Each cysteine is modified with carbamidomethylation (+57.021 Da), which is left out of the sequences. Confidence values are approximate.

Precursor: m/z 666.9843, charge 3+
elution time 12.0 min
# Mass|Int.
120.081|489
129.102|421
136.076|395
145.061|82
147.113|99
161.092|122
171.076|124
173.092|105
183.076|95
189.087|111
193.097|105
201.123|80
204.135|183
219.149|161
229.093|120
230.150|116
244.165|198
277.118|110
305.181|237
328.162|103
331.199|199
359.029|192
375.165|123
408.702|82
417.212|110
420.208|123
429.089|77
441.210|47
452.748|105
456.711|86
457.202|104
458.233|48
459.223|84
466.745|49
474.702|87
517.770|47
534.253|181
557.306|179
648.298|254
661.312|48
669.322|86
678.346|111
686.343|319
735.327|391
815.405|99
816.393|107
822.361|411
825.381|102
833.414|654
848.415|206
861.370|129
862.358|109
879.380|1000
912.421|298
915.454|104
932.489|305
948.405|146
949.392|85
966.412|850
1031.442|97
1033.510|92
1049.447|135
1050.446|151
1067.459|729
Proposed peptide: TKNNVEFVTSGSSNNDTGK
Assignment confidence: secure
PTMs: none; Chemical formula: C81H131N25O34; Theoretical neutral mass: 1997.9290 Da; Intensity explained: 77%; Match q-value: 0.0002; Observed mass: 1997.931 Da
Explained peaks:
120.081,imm F
129.102,y1-H2O
145.061,internal-SG
147.113,y1
161.092,internal-TS-CO
171.076,internal-TS-H2O
189.087,internal-TS
201.123,internal-VT
204.135,y2
229.093,internal-NN
230.150,b2
277.118,internal-EF
305.181,y3
328.162,internal-NNV
408.702,b7-NH3++
417.212,b7++
420.208,y4
441.210,b4-NH3
457.202,internal-NNVE
458.233,b4
466.745,b8++
474.702,y10-H2O++
534.253,y5
557.306,b5
648.298,y6
661.312,p-NH3+++
669.322,b6-NH3
686.343,b6
735.327,y7
815.405,b7-H2O
816.393,b7-NH3
822.361,y8
833.414,b7
861.370,y9-H2O
862.358,y9-NH3
879.380,y9
915.454,b8-NH3
932.489,b8
948.405,y10-H2O
949.392,y10-NH3
966.412,y10
1049.447,y11-H2O
1050.446,y11-NH3
1067.459,y11
Probable second peptide in the scan: EAGYSM(ox)TM(ox)VSPK, charge 2, m/z 666.79; its peaks: y2 244.165, y3 331.199, y6 678.346, y7 825.381, y8 912.421

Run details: Proteolysis: trypsin. Peptides were fragmented with HCD.